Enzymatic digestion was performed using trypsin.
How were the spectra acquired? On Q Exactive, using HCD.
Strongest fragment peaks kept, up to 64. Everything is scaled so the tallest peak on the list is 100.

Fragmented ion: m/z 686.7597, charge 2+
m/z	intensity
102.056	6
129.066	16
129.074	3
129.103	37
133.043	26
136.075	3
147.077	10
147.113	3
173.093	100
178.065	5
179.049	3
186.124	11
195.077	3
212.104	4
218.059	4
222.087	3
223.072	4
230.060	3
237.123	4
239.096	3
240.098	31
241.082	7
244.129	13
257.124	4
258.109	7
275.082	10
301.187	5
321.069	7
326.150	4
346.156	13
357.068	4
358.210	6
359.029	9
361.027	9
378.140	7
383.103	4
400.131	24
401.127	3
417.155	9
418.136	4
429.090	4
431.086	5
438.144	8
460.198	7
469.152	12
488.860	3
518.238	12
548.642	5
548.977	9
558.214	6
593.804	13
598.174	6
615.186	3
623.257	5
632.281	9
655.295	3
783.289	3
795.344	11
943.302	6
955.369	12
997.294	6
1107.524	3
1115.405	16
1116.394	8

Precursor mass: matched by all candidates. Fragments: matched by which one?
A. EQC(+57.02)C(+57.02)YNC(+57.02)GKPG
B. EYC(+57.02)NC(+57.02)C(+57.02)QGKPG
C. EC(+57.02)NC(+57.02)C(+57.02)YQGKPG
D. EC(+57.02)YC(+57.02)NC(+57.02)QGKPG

A, that is, EQC(+57.02)C(+57.02)YNC(+57.02)GKPG.

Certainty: firm
Fragment ions:
102.056,a1
133.043,imm C(cam)
136.075,imm Y
173.093,y2
186.124,int(GK)
218.059,int(C(+57.02)G)
240.098,b2-H2O
241.082,b2-NH3
258.109,b2
275.082,int(NC(+57.02))
301.187,y3
321.069,int(C(+57.02)C(+57.02))
346.156,int(C(+57.02)GK)
358.210,y4
400.131,b3-H2O
418.136,b3
438.144,int(C(+57.02)YN)
460.198,int(NC(+57.02)GK)
518.238,y5
558.214,y9++
598.174,int(C(+57.02)C(+57.02)YN)
632.281,y6
795.344,y7
955.369,y8
997.294,b7-H2O
1115.405,y9